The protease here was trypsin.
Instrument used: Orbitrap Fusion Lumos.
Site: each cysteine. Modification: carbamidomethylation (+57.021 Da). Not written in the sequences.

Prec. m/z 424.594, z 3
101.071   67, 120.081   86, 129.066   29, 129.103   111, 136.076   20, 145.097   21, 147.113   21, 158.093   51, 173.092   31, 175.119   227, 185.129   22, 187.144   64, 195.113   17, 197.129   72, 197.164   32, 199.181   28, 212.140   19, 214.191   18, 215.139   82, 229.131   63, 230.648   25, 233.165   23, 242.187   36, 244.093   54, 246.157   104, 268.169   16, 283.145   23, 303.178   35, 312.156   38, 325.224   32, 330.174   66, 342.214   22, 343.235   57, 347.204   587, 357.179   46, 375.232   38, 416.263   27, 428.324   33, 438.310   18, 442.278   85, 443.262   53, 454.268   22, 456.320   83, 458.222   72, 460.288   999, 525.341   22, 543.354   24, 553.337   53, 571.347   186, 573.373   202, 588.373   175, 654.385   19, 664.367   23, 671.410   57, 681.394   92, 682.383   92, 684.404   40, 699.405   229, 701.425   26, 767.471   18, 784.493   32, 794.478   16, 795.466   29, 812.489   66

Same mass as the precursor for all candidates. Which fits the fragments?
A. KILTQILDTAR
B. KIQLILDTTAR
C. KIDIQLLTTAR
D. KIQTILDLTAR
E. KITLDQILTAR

Result: E, KITLDQILTAR. The b and y ions that match come to 5 for A, 4 for B, 4 for C, 7 for D and 13 for E.

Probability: 99%
Fragment annotation: 460.288 y_4+; 347.204 y_3+; 699.405 b_6+; 175.119 y_1+; 573.373 y_5+; 571.347 b_5+; 246.157 y_2+; 682.383 b_6-NH3+; 681.394 b_6-H2O+; 442.278 y_4-H2O+; 456.320 b_4+; 215.139 internal IT; 458.222 internal TLDQ; 197.129 internal IT-H2O; 101.071 imm. Q; 330.174 y_3-NH3+; 812.489 b_7+; 187.144 internal IT-CO; 229.131 y_2-NH3+; 343.235 b_3+; 671.410 a_6+; 244.093 internal DQ; 553.337 b_5-H2O+; 443.262 y_4-NH3+; 158.093 y_1-NH3+; 357.179 internal LDQ; 684.404 y_6-NH3+; 242.187 b_2+; 428.324 a_4+; 325.224 b_3-H2O+; 784.493 a_7+; 173.092 internal TA; 795.466 b_7-NH3+; 701.425 y_6+; 230.648 y_4++; 543.354 a_5+; 342.214 y_6-H2O++; 145.097 internal TA-CO; 214.191 a_2+; 438.310 b_4-H2O+; 794.478 b_7-H2O+